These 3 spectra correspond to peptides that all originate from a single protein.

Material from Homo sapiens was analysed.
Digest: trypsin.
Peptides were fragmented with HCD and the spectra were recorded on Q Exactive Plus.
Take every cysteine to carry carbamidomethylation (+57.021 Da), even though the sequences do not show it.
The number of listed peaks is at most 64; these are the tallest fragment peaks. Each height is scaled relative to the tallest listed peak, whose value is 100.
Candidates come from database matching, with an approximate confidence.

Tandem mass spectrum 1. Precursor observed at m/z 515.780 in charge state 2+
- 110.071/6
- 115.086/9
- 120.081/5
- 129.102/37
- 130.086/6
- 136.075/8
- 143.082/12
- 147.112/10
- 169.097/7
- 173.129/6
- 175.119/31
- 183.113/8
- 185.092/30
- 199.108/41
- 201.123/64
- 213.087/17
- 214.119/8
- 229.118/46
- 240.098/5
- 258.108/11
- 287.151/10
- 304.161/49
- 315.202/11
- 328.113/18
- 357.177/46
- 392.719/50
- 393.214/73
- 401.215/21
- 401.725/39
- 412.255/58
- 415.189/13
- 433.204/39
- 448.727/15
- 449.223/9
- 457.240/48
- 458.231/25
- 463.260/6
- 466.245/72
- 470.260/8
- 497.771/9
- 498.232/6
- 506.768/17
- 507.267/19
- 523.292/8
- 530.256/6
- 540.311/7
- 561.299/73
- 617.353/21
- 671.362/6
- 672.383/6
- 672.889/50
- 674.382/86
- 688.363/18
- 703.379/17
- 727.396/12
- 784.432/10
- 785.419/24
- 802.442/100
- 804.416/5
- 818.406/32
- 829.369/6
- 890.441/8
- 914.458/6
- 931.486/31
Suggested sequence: VEQLKEER (prob. 0.99)
Ions assigned:
175.119,y1
304.161,y2
433.204,y3
561.299,y4
674.382,y5
802.442,y6
401.725,y6²⁺
931.486,y7
466.245,y7²⁺
229.118,b2
357.177,b3
470.260,b4
727.396,b6
415.189,y3-H2O
784.432,y6-H2O
785.419,y6-NH3
392.719,y6-H2O²⁺
393.214,y6-NH3²⁺
914.458,y7-NH3
457.240,y7-H2O²⁺
201.123,a2
507.267,precursor-NH3²⁺
240.098,internal-EQ-H2O
258.108,internal-EQ

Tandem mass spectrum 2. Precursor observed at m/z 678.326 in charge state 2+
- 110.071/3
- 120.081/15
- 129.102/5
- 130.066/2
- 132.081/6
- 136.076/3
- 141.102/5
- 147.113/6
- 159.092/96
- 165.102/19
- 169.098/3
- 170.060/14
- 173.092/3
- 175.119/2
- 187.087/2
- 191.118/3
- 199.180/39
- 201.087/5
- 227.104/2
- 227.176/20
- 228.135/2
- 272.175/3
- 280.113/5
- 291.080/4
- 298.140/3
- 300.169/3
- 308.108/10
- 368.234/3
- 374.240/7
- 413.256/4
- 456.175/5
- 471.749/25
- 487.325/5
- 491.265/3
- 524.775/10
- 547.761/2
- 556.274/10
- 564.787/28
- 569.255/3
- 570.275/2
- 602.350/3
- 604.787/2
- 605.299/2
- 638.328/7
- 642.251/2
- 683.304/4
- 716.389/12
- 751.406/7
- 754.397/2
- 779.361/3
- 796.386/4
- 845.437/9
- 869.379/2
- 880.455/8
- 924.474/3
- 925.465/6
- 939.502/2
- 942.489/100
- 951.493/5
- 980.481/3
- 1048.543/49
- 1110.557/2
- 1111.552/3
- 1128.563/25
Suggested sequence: FCPAELFTNTR (prob. 0.99)
Ions assigned:
175.119,y1
638.328,y5
751.406,y6
880.455,y7
951.493,y8
1048.543,y9
524.775,y9²⁺
604.787,y10²⁺
308.108,b2
280.113,a2
120.081,F immonium

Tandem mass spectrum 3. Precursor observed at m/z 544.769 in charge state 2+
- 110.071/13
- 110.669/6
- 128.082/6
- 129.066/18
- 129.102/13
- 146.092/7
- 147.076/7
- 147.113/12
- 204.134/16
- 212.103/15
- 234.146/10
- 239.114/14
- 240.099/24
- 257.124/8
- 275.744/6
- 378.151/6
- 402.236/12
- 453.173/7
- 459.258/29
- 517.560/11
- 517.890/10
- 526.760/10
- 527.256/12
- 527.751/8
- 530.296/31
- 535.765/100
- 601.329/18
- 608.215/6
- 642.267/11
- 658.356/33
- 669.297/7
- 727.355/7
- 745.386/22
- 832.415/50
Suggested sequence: QQSSGAAGPTGK (prob. 0.99)
Ions assigned:
147.113,y1
204.134,y2
402.236,y4
459.258,y5
530.296,y6
601.329,y7
658.356,y8
745.386,y9
832.415,y10
257.124,b2
129.102,y1-H2O
239.114,b2-H2O
240.099,b2-NH3
669.297,b8-H2O
535.765,precursor-H2O²⁺
129.066,internal-GA

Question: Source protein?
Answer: Luc7-like protein 3 (LUC7L3, O95232).

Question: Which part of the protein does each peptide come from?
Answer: FCPAELFTNTR (42-52), QQSSGAAGPTGK (113-124), VEQLKEER (162-169).

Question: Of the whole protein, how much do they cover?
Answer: 31 of 432 residues; coverage 7%.